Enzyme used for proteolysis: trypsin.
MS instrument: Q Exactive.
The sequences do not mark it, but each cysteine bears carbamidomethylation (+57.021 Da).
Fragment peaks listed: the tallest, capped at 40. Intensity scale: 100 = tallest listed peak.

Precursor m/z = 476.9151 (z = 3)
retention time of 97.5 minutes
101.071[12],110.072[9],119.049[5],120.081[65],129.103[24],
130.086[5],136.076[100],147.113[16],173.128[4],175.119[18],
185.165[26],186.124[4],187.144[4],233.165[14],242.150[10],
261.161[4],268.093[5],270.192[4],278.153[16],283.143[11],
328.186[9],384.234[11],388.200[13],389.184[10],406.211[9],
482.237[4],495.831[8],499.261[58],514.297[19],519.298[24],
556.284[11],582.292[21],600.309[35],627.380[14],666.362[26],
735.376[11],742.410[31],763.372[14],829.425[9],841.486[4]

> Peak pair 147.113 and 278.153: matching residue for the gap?
The residue matching the gap of 131.040 is methionine (M), residue mass 131.040.

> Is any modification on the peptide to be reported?
No, none to report.

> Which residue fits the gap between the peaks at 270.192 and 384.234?
A residue mass of 114.043, that of asparagine (N), matches the observed gap of 114.042.

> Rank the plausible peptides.
1. RINDTYFIQMK 0.99

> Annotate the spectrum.
101.071  imm(Q)
120.081  imm(F)
129.103  y1-H2O
130.086  y1-NH3
136.076  imm(Y)
147.113  y1
233.165  FI-CO internal
242.150  IQ internal
261.161  FI internal
270.192  b2
278.153  y2
384.234  b3
388.200  y3-H2O
389.184  y3-NH3
406.211  y3
482.237  b4-NH3
499.261  b4
519.298  y4
582.292  b5-H2O
600.309  b5
666.362  y5
735.376  a6
763.372  b6
829.425  y6

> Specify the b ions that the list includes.
b2, b3, b4, b5 and b6.

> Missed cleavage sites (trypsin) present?
Number missed: 1, directly after R1.

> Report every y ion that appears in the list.
y1, y2, y3, y4, y5 and y6.

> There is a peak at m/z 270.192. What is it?
That peak, m/z 270.192, is b2: the first 2 residues (RI), charge 1+.